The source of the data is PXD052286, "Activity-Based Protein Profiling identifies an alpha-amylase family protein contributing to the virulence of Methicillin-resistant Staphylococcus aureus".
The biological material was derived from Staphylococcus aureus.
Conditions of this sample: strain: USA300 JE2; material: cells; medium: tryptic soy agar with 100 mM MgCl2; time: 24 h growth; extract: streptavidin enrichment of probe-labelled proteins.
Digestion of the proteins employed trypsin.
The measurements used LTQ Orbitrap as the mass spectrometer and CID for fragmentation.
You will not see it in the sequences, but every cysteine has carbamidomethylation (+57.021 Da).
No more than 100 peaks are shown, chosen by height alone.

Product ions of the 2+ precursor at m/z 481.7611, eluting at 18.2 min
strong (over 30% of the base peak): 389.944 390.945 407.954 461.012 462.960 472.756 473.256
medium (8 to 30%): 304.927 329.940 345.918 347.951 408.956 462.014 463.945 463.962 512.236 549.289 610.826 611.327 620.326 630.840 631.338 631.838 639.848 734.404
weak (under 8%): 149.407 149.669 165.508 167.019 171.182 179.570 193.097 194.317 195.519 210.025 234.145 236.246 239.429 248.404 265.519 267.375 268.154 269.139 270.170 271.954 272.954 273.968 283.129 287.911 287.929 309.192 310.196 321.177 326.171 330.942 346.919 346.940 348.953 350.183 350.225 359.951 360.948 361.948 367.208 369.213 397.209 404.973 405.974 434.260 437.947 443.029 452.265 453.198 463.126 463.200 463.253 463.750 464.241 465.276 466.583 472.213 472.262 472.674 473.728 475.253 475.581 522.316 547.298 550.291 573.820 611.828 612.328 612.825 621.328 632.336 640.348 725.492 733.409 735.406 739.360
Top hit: QTIADLSSK, high
Modified residues: none
Molecular formula: C40H71N11O16
Calculated mass: 961.5080 Da
Matched intensity: 22%
Residues whose order the peaks leave open: Q1-T2, S8-K9
Labelled peaks: 234.145 = y2+, 321.177 = y3+, 326.171 = b3-NH3+, 367.208 = y7++, 397.209 = b4-NH3+, 434.260 = y4+, 472.756 = precursor-H2O++, 473.256 = precursor-H2O++ isotope, 512.236 = b5-NH3+, 549.289 = y5+, 550.291 = y5+ isotope, 620.326 = y6+, 621.328 = y6+ isotope, 733.409 = y7+